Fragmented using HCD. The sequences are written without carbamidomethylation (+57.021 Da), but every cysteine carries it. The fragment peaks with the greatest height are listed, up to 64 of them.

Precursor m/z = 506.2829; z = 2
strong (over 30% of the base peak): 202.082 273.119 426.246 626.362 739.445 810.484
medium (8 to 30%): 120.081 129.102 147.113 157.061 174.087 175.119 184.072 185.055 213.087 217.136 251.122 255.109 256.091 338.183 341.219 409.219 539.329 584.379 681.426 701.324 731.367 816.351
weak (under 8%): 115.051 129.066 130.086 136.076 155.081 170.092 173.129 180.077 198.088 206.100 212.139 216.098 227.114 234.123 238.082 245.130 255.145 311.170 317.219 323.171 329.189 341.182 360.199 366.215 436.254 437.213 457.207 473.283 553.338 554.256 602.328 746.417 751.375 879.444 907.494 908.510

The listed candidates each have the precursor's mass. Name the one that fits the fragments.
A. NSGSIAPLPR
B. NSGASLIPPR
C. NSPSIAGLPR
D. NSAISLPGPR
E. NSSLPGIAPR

Best fit: D

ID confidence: 99%
Interpreted peaks:
ion	m/z
internal PG	155.081
a2+	174.087
y1+	175.119
b2-H2O+	184.072
b2-NH3+	185.055
b2+	202.082
b3-H2O+	255.109
y2-NH3+	255.145
b3-NH3+	256.091
b3+	273.119
y3+	329.189
y4-NH3+	409.219
y4+	426.246
y5+	539.329
y6+	626.362
y7+	739.445
y8+	810.484